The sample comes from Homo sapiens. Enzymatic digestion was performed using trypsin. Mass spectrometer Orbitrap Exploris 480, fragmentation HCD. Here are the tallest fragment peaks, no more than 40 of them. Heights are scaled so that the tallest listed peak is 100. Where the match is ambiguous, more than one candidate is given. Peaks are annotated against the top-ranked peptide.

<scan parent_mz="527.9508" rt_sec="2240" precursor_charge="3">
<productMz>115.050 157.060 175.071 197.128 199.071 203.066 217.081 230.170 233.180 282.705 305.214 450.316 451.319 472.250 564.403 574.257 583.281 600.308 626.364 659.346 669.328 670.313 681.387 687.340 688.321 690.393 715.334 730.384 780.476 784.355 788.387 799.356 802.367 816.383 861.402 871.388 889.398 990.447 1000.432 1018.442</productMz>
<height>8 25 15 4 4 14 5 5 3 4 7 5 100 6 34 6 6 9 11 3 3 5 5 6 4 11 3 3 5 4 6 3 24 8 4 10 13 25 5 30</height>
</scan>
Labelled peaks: 451.32 is y1, 564.40 is y2, 1018.44 is b9, 990.45 is a9, 802.37 is b7, 175.07 is a2, 203.07 is b2, 889.40 is b8, 626.36 is y8(2+), 690.39 is y9(2+), 871.39 is b8-18, 305.21 is whole tag, 687.34 is b6, 472.25 is SRLD internal, 574.26 is b5, 670.31 is b6-17, 780.48 is y4, 681.39 is y9-18(2+), 217.08 is SE internal, 1000.43 is b9-18, 199.07 is SE-18 internal, 784.36 is b7-18, 861.40 is a8, 282.71 is y2(2+), 659.35 is a6, 669.33 is b6-18
Best match: SDQSRLDSELK[TMTpro] (99%)
Molecular formula: C59[13C]7H113N17[15N]2O25; Theoretical neutral mass: 1580.8331 Da; Error: -1.6 ppm; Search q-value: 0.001; Order not shown by the fragments: S1-D2, S4-R5